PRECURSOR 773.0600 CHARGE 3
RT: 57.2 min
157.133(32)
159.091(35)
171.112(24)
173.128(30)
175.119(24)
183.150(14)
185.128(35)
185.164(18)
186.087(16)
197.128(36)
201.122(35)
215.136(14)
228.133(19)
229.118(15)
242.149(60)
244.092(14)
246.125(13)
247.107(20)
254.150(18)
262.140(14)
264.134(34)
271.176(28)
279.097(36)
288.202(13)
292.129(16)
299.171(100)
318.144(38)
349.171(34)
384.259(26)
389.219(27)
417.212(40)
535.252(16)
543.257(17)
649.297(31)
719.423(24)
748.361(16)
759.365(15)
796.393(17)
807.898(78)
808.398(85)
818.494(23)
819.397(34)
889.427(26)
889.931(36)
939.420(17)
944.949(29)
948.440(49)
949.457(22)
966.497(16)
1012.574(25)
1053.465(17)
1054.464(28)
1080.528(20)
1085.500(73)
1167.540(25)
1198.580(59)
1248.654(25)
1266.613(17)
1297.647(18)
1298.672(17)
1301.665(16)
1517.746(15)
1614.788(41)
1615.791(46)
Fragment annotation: nothing assigned
Rank 1: unidentified
Neutral mass: 2316.158 Da

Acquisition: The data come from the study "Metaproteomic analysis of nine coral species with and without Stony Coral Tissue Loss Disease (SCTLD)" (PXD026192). Sample details: organism: Dichocoenia stokesii; material: coral nubbin (tissue with skeleton). The proteins underwent trypsin digestion. For these measurements the instrument was Orbitrap Fusion Lumos.